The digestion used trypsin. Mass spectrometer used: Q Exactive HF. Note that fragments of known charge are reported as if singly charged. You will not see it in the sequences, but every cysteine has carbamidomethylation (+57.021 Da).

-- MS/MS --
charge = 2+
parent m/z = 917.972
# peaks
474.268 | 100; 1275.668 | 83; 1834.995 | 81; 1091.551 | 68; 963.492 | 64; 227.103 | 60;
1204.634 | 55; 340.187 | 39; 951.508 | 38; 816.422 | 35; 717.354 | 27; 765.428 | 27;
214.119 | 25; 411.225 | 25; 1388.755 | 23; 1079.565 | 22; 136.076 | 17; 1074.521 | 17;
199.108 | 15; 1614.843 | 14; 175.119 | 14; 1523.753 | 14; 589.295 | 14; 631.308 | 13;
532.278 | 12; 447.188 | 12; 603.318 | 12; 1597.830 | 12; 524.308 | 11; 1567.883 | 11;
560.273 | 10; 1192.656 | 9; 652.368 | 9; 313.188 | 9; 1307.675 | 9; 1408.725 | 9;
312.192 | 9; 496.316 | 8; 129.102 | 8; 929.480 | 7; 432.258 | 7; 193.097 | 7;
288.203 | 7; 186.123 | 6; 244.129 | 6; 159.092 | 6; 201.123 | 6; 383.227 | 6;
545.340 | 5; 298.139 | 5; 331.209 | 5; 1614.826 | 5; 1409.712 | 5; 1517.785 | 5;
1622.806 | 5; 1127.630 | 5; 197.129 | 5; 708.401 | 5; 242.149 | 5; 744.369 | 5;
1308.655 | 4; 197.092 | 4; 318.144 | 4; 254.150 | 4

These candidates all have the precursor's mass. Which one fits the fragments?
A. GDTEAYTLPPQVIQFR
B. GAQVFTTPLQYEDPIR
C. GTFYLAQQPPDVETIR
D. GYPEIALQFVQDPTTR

Best fit: D
A count of matched b and y ions gives 1 for A, 2 for B, 2 for C and 16 for D.

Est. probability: 99%
Fragment assignments: 474.268 (y4), 1275.668 (y11), 1091.551 (y9), 963.492 (y8), 227.103 (int. PE), 1204.634 (y10), 340.187 (int. PEI), 816.422 (y7), 717.354 (y6), 411.225 (int. PEIA), 1388.755 (y12), 136.076 (Y immonium), 1074.521 (y9-NH3), 199.108 (int. PT), 1614.843 (y14), 175.119 (y1), 589.295 (y5), 631.308 (b6), 532.278 (a5), 447.188 (b4), 603.318 (a6), 1597.830 (y14-NH3), 524.308 (int. PEIAL), 560.273 (b5), 652.368 (int. PEIALQ), 313.188 (int. ALQ), 193.097 (a2), 1517.785 (y13), 242.149 (int. LQ), 318.144 (b3)